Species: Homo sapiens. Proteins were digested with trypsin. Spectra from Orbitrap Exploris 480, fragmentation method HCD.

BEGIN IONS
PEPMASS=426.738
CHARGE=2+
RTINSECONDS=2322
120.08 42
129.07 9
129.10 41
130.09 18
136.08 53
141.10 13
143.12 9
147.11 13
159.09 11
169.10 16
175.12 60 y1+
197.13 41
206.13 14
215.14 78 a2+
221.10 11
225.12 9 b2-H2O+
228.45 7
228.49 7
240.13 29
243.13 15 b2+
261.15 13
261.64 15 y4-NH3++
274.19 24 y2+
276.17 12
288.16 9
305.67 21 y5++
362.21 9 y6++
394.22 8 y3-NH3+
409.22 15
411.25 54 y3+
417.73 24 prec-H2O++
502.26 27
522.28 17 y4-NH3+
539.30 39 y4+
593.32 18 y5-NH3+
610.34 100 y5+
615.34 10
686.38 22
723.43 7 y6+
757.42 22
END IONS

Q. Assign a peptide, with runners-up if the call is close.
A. ELAQHVR
Probability: 99%
Could also be: -

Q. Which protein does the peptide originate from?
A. Zinc finger protein 580 (ZNF580, Q9UK33), residues 164 to 170.

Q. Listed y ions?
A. y1, y2, y3, y4, y5 and y6.

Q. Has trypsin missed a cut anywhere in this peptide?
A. None were missed.